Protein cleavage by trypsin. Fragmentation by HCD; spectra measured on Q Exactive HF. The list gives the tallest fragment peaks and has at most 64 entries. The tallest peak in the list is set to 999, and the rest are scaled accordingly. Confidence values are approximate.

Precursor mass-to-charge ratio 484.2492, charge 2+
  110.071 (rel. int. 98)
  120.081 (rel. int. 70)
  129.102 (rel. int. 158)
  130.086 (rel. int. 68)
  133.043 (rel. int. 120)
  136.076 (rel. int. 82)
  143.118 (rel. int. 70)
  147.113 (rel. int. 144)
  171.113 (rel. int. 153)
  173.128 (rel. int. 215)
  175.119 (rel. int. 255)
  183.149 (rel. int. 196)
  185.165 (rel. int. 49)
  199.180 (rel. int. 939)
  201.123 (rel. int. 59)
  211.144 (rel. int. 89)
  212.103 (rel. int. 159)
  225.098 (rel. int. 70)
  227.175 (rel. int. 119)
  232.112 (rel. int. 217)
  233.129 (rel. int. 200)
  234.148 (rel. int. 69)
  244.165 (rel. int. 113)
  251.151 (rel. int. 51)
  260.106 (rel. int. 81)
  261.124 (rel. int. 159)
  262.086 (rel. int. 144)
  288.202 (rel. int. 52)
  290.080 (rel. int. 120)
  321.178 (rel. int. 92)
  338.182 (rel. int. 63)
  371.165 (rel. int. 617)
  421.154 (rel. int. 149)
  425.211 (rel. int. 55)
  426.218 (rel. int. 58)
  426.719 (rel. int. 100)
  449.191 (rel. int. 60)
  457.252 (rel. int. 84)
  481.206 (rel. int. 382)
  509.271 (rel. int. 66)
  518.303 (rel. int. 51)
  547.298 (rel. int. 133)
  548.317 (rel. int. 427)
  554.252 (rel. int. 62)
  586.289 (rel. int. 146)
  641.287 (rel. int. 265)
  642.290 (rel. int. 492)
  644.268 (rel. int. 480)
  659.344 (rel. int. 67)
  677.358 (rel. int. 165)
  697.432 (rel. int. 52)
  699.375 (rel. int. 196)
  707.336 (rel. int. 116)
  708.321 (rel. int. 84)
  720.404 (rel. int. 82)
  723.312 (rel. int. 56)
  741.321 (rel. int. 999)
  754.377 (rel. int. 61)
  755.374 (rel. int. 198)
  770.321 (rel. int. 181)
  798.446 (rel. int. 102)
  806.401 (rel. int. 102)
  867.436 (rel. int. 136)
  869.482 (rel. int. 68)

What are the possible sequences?
LIPYC(cam)SSK
Confidence: firm

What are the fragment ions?
ion	m/z
y1-H2O	129.102
y1-NH3	130.086
imm. C(cam)	133.043
imm. Y	136.076
y1	147.113
a2	199.180
b2	227.175
y2	234.148
y3	321.178
y6^2	371.165
internal-PYC(cam)	421.154
y4	481.206
y5	644.268
y6-H2O	723.312
y6	741.321

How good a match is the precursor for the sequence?
The computed m/z is 484.2495; the error is therefore -0.6 ppm.